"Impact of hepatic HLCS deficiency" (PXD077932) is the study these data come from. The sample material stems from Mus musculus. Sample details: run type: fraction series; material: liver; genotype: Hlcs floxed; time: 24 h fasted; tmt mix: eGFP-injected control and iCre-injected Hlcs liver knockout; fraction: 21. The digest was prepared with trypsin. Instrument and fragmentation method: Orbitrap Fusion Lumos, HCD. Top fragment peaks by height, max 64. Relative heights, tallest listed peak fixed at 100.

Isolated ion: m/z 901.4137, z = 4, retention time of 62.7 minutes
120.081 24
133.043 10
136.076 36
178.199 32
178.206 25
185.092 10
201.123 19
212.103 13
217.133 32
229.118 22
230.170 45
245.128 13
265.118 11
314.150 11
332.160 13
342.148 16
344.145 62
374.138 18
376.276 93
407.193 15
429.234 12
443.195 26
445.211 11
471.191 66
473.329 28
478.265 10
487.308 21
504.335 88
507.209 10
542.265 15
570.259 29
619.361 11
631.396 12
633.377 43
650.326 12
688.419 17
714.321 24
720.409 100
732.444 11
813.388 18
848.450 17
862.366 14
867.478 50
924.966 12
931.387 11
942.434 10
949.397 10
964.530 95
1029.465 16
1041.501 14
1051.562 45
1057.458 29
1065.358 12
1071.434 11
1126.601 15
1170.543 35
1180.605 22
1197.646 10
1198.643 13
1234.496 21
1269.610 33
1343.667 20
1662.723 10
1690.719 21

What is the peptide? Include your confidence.
IDDIYGDQHLVC(+57.02)TC(+57.02)PPM(+15.99)EVYESPFSEQK(+229.16) (fairly confident, 90%)

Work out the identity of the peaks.
y1 376.276; y2 504.335; y3 633.377; y4 720.409; y5 867.478; y6 964.530; y7 1051.562; y8 1180.605; y9 1343.667; b2 229.118; b3 344.145; b9 1057.458; b10 1170.543; b11 1269.610; b14 1690.719; y2-17 487.308; a2 201.123; a9 1029.465; a14 1662.723; int(SP) 185.092; int(PF-28) 217.133; int(PF) 245.128; int(SPF-18) 314.150; int(SPF) 332.160; int(PPM(+15.99)) 342.148; int(PM(+15.99)E) 374.138; int(PPM(+15.99)E) 471.191; int(DDIY) 507.209; int(PPM(+15.99)EV) 570.259; Imm-F 120.081; Imm-C(cam) 133.043; Imm-Y 136.076; cleaved tag 230.170

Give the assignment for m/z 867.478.
m/z 867.478: y5, the last 5 residues (FSEQK), charge 1+.